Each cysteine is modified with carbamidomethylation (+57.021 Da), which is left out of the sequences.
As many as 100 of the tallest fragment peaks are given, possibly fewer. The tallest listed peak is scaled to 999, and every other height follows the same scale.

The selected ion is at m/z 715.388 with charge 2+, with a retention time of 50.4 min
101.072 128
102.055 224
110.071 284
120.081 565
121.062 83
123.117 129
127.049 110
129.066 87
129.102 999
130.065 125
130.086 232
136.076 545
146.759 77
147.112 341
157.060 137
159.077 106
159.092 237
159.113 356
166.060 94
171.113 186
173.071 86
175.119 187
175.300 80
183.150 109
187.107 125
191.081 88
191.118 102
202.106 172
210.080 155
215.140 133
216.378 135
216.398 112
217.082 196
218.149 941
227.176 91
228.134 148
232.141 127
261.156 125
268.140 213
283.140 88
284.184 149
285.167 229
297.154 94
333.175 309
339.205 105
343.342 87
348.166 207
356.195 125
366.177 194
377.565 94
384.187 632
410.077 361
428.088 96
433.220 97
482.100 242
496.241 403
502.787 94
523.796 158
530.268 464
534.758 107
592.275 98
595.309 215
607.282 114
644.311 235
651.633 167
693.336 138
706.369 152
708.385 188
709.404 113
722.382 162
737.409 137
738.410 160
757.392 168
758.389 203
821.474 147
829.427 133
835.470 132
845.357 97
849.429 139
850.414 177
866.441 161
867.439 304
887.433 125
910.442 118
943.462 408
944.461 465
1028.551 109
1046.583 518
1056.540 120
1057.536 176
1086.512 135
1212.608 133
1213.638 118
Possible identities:
* [-17.0265]-QGKSPQLLVYDAK (confident, 99%)
Modified residues: cyclisation to pyroglutamate on the N-terminus
Formula: C65H104N16O20
Cleavages seen: 9 of 12
Protein match: Ig kappa chain V-V region MOPC 149 (P01636)
Taxon: Mus musculus
Observed mass: 1428.761 Da
Peak assignments: 101.072 is immonium Q | 129.102 is y1-H2O | 130.086 is y1-NH3 | 136.076 is immonium Y | 147.112 is y1 | 218.149 is y2 | 297.154 is b3 | 333.175 is y3 | 356.195 is a4 | 366.177 is b4-H2O | 384.187 is b4 | 496.241 is y4 | 523.796 is y9^2 | 592.275 is b6-NH3 | 595.309 is y5 | 708.385 is y6 | 722.382 is b7 | 821.474 is y7 | 835.470 is b8 | 1046.583 is y9 | 1212.608 is b11

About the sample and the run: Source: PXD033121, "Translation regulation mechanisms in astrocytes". The material is from Mus musculus. The peptides result from digestion with trypsin. Acquisition details: instrument Q Exactive HF, fragmentation HCD.